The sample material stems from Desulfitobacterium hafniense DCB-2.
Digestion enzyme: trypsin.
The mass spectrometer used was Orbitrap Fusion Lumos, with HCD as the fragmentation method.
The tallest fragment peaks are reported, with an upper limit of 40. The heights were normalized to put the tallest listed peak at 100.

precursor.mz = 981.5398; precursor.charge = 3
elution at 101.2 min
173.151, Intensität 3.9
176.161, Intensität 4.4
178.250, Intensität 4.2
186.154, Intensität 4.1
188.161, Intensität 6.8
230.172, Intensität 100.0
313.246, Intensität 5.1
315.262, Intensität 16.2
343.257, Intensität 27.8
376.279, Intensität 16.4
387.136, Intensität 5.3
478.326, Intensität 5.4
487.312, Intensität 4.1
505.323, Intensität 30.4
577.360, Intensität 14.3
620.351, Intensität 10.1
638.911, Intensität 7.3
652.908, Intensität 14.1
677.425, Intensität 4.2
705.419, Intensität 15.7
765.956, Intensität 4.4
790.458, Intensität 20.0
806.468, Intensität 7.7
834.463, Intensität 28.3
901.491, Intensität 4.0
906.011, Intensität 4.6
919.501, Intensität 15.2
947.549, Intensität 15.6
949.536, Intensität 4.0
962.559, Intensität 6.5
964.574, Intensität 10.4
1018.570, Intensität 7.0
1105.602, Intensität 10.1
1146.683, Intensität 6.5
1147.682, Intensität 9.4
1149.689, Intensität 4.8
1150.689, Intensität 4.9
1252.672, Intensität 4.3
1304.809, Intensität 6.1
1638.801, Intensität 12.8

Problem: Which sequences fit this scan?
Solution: [+229.1629]-LYAQELK[+229.1629]PEC[+57.0215]FSVEGLDEK[+229.1629]
Confidence: secure

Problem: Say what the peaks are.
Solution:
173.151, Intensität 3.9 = ?
176.161, Intensität 4.4 = ?
178.250, Intensität 4.2 = ?
186.154, Intensität 4.1 = ?
188.161, Intensität 6.8 = ?
230.172, Intensität 100.0 = intact tag
313.246, Intensität 5.1 = ?
315.262, Intensität 16.2 = a1
343.257, Intensität 27.8 = b1
376.279, Intensität 16.4 = y1
387.136, Intensität 5.3 = internal PEC[+57.0215]
478.326, Intensität 5.4 = a2
487.312, Intensität 4.1 = y2-H2O
505.323, Intensität 30.4 = y2
577.360, Intensität 14.3 = b3
620.351, Intensität 10.1 = y3
638.911, Intensität 7.3 = ?
652.908, Intensität 14.1 = b7 2+
677.425, Intensität 4.2 = a4
705.419, Intensität 15.7 = b4
765.956, Intensität 4.4 = b9 2+
790.458, Intensität 20.0 = y5
806.468, Intensität 7.7 = a5
834.463, Intensität 28.3 = b5
901.491, Intensität 4.0 = y6-H2O
906.011, Intensität 4.6 = ?
919.501, Intensität 15.2 = y6
947.549, Intensität 15.6 = b6
949.536, Intensität 4.0 = ?
962.559, Intensität 6.5 = ?
964.574, Intensität 10.4 = ?
1018.570, Intensität 7.0 = y7
1105.602, Intensität 10.1 = y8
1146.683, Intensität 6.5 = ?
1147.682, Intensität 9.4 = ?
1149.689, Intensität 4.8 = ?
1150.689, Intensität 4.9 = ?
1252.672, Intensität 4.3 = y9
1304.809, Intensität 6.1 = b7
1638.801, Intensität 12.8 = y12

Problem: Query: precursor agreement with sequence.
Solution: A theoretical m/z of 981.5311 puts the error at +8.8 ppm.

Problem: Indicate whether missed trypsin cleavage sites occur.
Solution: No, none.

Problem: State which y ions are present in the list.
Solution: y1, y2, y3, y5, y6, y7, y8, y9 and y12.